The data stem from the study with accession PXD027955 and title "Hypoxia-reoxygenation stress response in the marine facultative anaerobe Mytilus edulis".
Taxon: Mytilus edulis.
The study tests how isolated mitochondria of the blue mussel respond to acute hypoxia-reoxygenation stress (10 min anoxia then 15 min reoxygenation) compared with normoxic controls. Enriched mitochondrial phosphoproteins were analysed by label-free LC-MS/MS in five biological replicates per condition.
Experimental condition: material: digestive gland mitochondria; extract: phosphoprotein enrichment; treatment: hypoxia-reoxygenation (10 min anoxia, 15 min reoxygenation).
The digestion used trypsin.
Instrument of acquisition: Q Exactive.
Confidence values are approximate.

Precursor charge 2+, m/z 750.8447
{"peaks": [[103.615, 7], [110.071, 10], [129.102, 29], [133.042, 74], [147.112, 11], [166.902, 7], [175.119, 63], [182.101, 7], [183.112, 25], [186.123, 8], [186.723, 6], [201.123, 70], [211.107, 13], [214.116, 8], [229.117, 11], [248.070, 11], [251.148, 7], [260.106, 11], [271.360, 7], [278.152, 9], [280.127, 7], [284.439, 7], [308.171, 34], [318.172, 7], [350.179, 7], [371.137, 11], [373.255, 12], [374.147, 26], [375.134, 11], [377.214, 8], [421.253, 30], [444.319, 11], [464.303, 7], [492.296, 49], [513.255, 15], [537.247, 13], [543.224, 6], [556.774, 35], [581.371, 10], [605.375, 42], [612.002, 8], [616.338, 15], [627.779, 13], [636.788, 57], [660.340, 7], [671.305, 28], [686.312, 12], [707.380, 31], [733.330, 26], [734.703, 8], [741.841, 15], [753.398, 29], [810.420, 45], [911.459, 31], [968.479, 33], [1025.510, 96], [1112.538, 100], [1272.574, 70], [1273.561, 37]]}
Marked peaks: y11 (1112.538), y10 (1025.510), imm. C(cam) (133.042), a2 (201.123), y12 (1272.574), y1 (175.119), y12(2+) (636.788), y7 (810.420), y11(2+) (556.774), y9 (968.479), y8 (911.459), y6 (753.398), y10(2+) (513.255), precursor-18(2+) (741.841), y5 (616.338), y12-18(2+) (627.779), b2-18 (211.107), y3 (373.255), int VC[Carbamidomethyl] (260.106), b2 (229.117), b3-18 (371.137), int C[Carbamidomethyl]S (248.070), imm. H (110.071)
Match: EVC[Carbamidomethyl]SGGTGHNEVVR
ID confidence: confident, 99%
Competing matches: -
PTMs: carbamidomethylation on C3
Intensity explained: 60%
Backbone bonds with an ion: 10 of 13
Protein's organism: Mytilus edulis
Precursor neutral mass: 1499.675 Da
Order not shown by the fragments: E1-V2, N10-E11